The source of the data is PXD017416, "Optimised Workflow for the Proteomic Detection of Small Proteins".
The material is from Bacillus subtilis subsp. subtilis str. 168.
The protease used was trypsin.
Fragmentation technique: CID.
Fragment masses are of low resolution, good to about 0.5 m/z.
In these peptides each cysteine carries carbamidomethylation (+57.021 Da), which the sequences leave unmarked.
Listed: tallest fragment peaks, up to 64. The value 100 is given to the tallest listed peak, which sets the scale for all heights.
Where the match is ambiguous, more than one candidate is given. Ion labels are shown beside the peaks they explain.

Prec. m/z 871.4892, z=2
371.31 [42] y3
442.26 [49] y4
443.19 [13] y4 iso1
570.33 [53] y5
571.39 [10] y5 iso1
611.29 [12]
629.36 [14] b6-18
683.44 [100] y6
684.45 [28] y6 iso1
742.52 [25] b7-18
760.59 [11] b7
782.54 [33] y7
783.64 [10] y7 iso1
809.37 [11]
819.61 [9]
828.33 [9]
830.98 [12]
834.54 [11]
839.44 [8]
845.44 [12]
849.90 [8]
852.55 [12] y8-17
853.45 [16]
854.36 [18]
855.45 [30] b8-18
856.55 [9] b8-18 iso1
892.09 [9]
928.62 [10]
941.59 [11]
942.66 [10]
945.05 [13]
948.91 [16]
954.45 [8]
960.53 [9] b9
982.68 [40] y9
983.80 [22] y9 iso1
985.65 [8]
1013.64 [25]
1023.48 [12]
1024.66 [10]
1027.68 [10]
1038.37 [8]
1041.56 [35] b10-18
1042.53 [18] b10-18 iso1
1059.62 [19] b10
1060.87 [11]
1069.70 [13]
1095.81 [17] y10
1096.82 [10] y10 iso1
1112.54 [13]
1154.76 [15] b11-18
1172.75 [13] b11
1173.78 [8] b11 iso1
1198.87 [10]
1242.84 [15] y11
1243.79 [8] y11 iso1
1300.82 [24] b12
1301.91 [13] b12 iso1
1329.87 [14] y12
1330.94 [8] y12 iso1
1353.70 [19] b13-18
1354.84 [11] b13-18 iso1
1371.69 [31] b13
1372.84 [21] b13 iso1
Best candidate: EGLLSM(+15.99)LLSVLQAPVR
Match confidence: 99%
Mods: oxidation on M6; Formula: C77H136N20O23S; Monoisotopic mass: 1740.9808 Da; Error: -9.7 ppm; Matched intensity: 71%; Backbone bonds with an ion: 9 of 15; Organism: Bacillus subtilis; Observed mass: 1740.964 Da; Residues the ladder does not order: E1-L4, L8-S9, P14-R16